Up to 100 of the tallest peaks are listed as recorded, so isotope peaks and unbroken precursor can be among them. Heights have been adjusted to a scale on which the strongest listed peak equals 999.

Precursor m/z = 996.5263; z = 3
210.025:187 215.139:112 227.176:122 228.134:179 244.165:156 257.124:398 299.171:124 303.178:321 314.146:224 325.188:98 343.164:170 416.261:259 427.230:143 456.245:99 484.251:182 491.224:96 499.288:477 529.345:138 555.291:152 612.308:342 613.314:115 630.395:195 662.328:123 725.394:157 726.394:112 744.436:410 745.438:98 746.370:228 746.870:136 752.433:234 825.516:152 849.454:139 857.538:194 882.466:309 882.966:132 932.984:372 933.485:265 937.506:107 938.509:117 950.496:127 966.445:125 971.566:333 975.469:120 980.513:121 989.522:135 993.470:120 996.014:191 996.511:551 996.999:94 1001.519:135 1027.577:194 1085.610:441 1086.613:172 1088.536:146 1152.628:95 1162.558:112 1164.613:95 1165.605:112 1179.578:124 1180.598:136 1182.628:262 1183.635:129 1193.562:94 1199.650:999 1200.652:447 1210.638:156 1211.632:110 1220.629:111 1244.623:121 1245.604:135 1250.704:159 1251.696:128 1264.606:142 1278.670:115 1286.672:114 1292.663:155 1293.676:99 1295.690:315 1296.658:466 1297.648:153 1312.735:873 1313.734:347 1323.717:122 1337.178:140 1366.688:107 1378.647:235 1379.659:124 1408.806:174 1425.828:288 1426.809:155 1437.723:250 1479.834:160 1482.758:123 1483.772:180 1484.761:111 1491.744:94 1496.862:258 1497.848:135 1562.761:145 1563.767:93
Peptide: GQAFSFEAQGGLANIAILNNNLNTLIQR (99%)
Chemical formula: C131H211N39O41
Bonds covered: 18 of 27
From protein: HLA class II histocompatibility antigen, DP alpha 1 chain (HLA-DPA1, P20036)
Protein positions: 80-107
Species: Homo sapiens
Neutral mass: 2986.557 Da
Stretches of unproven order: G1-A3, F4-S5, F6-Q9, G10-L12, Q27-R28
Peak annotations:
  228.134 int. GGL
  257.124 b3
  299.171 int. LAN
  303.178 y2
  314.146 int. AQGG
  416.261 y3
  491.224 b5
  529.345 y4
  630.395 y5
  744.436 y6
  745.438 y6 M+1
  857.538 y7
  966.445 b9
  971.566 y8
  1085.610 y9
  1086.613 y9 M+1
  1182.628 y10-NH3
  1183.635 y10-NH3 M+1
  1193.562 b12
  1199.650 y10
  1200.652 y10 M+1
  1264.606 b13
  1295.690 y11-NH3
  1312.735 y11
  1313.734 y11 M+1
  1378.647 b14
  1379.659 b14 M+1
  1408.806 y12-NH3
  1425.828 y12
  1479.834 y13-NH3
  1491.744 b15
  1496.862 y13
  1562.761 b16
  1563.767 b16 M+1

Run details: The sample analysed here came from Homo sapiens. Sample conditions: material: lung tissue; clinical group: adjacent non-malignant lung tissue; method: nanoLC-MS/MS, Q Exactive Plus, data-dependent, label-free. Acquired with HCD fragmentation.